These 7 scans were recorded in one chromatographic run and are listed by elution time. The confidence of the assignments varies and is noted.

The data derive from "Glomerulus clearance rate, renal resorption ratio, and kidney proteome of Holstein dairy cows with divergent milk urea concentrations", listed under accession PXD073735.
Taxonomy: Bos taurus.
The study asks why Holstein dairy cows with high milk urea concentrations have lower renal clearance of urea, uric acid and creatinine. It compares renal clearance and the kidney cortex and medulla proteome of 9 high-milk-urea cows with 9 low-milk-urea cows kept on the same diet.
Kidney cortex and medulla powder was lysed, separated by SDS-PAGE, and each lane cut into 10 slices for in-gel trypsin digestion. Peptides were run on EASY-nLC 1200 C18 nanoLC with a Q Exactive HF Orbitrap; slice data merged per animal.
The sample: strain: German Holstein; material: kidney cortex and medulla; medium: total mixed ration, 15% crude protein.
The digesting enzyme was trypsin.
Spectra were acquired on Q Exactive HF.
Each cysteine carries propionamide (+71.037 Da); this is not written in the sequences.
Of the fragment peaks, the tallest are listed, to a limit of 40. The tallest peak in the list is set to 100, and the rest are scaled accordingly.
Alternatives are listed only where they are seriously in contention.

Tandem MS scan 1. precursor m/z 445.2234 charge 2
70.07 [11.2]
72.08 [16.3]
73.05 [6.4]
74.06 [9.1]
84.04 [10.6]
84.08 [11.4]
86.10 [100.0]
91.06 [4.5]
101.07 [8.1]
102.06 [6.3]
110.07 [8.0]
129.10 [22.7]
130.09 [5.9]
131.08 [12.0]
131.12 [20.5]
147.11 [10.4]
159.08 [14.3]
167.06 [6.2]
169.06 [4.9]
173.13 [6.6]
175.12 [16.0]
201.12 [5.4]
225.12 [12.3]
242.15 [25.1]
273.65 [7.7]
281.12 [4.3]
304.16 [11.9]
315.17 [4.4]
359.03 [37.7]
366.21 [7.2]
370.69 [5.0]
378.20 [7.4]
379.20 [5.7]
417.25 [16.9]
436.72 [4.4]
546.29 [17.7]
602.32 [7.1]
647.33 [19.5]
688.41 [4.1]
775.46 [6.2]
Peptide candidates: {"EGTGQLER": "moderate"}
Observed mass: 888.432 Da
Peak annotations: 74.06 = imm. T, 84.04 = imm. E-H2O, 86.10 = imm. L/I, 101.07 = imm. Q, 102.06 = a1, 159.08 = a2, 169.06 = b2-H2O, 175.12 = y1, 304.16 = y2, 417.25 = y3, 436.72 = p-NH3²⁺, 602.32 = y5

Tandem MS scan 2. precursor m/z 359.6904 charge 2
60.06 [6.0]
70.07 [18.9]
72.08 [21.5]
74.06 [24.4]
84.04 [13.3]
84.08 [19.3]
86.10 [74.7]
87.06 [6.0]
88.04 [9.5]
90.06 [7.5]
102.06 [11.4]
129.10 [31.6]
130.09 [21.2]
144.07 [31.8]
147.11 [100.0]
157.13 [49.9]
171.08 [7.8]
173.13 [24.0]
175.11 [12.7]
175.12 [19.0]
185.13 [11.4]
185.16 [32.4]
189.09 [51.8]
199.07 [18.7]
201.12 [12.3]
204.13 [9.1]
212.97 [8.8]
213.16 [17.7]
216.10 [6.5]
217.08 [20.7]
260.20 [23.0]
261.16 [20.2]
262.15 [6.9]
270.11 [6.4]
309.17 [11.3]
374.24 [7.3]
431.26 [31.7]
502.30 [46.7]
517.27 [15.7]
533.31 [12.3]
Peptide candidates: {"DTAGLGGK": "high"}
Molecular formula: C29H51N9O12
Backbone bonds with an ion: 6 of 7
Observed mass: 717.366 Da
Peak annotations: 74.06 = imm. T, 84.08 = imm. K-NH3, 86.10 = imm. L/I, 88.04 = a1, 129.10 = y1-H2O, 130.09 = y1-NH3, 147.11 = y1, 189.09 = a2, 199.07 = b2-H2O, 204.13 = y2, 217.08 = b2, 261.16 = y3, 270.11 = b3-H2O, 374.24 = y4, 431.26 = y5, 502.30 = y6

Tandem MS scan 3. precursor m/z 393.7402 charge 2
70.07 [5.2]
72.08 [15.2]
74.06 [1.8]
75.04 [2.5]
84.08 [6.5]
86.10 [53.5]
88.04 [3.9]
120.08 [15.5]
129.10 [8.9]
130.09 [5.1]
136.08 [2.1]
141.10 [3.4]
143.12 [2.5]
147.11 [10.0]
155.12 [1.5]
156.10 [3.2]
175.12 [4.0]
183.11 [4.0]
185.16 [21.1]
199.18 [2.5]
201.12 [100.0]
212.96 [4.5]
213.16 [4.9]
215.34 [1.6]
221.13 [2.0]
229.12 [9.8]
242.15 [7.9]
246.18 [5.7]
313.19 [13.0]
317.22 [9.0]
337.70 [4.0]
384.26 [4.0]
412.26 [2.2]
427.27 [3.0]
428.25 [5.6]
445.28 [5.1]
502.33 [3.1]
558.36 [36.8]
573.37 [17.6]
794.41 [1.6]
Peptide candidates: {"DILQAVK": "high"}
Molecular formula: C35H63N9O11
Backbone bonds with an ion: 5 of 6
Observed mass: 785.466 Da
Peak annotations: 72.08 = imm. V, 84.08 = imm. K-NH3, 86.10 = imm. L/I, 88.04 = a1, 129.10 = y1-H2O, 130.09 = y1-NH3, 147.11 = y1, 201.12 = a2, 229.12 = b2, 242.15 = int(LQ), 246.18 = y2, 313.19 = int(LQA), 317.22 = y3, 412.26 = int(LQAV), 427.27 = y4-H2O, 428.25 = y4-NH3, 445.28 = y4, 558.36 = y5

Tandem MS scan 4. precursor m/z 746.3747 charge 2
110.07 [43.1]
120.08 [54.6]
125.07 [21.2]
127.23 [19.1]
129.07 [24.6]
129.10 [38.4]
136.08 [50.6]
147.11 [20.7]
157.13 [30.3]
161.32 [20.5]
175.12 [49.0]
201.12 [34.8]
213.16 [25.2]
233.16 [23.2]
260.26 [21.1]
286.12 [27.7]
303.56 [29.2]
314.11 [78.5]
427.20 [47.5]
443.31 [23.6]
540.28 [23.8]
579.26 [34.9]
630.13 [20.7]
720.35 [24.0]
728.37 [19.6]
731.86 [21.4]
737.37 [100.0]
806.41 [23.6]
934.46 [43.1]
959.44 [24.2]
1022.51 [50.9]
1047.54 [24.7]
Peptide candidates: no peptide assigned
Observed mass: 1490.735 Da

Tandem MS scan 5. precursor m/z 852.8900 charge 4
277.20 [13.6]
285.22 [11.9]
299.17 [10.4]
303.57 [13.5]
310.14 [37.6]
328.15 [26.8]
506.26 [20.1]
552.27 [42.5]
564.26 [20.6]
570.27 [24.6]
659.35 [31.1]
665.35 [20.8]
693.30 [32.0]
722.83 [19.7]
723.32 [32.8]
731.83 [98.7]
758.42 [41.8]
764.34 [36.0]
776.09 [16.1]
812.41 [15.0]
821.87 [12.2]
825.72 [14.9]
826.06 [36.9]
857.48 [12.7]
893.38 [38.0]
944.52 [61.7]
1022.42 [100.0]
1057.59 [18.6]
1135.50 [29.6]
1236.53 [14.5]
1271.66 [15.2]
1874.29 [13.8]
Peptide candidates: unassigned
Observed mass: 3407.531 Da

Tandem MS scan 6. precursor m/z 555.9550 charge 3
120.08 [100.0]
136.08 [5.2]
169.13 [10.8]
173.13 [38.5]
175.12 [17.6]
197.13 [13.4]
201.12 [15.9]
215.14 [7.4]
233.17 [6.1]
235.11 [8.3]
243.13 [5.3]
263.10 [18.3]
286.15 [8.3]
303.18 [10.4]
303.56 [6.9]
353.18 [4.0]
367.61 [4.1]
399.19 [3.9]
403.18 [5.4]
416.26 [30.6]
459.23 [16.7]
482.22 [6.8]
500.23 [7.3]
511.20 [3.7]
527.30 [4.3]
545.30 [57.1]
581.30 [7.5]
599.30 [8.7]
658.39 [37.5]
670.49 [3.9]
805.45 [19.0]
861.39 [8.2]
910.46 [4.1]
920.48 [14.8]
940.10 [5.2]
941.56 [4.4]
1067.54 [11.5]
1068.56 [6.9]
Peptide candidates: none found
Observed mass: 1664.843 Da

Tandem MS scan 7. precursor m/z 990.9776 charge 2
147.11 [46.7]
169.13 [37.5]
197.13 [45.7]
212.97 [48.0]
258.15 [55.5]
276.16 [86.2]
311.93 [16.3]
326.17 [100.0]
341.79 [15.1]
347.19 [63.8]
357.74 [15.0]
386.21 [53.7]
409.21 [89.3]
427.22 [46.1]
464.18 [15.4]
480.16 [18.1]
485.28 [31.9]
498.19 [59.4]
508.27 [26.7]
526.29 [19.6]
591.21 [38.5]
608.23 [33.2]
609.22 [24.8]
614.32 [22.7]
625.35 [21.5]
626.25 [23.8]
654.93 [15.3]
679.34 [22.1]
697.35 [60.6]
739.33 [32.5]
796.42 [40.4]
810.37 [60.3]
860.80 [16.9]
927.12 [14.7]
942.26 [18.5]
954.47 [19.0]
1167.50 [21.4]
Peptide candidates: unassigned
Observed mass: 1979.941 Da